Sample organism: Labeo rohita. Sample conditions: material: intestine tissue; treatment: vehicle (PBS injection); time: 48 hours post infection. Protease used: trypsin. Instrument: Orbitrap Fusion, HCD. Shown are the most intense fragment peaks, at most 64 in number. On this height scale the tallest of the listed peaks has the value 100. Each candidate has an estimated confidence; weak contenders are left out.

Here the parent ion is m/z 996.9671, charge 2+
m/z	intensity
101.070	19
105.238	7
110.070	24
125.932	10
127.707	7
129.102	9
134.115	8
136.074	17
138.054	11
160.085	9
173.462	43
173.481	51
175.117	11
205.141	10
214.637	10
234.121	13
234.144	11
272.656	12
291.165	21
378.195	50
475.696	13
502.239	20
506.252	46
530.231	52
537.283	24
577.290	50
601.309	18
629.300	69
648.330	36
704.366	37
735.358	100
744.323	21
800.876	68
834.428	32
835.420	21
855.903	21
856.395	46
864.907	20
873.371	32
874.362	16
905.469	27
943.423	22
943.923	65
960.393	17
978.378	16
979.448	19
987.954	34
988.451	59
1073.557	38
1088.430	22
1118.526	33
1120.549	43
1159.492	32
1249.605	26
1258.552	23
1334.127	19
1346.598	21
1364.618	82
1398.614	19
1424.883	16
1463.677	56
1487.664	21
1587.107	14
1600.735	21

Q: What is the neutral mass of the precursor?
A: The value is 1991.920 Da, the product of (m/z − 1.00728) and 2.

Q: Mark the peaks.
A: immonium Q (101.070), immonium H (110.070), y1-H2O (129.102), immonium Y (136.074), y2 (234.144), y3 (291.165), y4 (378.195), a4 (502.239), y5 (506.252), b4 (530.231), y6 (577.290), b5 (629.300), y7 (648.330), y8 (735.358), b6 (744.323), y16^2+ (800.876), y9 (834.428), y17-H2O^2+ (855.903), y17-NH3^2+ (856.395), y17^2+ (864.907), b7 (873.371), y10 (905.469), b8 (960.393), precursor-H2O^2+ (987.954), precursor-NH3^2+ (988.451), y12 (1120.549), b10 (1159.492), y13 (1249.605), b11 (1258.552), y14-H2O (1346.598), y14 (1364.618), b13-H2O (1398.614), y15 (1463.677), b14 (1487.664), y16 (1600.735)

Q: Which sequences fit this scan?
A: YTQHVDESQAVSAAQSGSK (99%)

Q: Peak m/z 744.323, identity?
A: The peak at m/z 744.323 is b6: the first 6 residues (YTQHVD), charge 1+.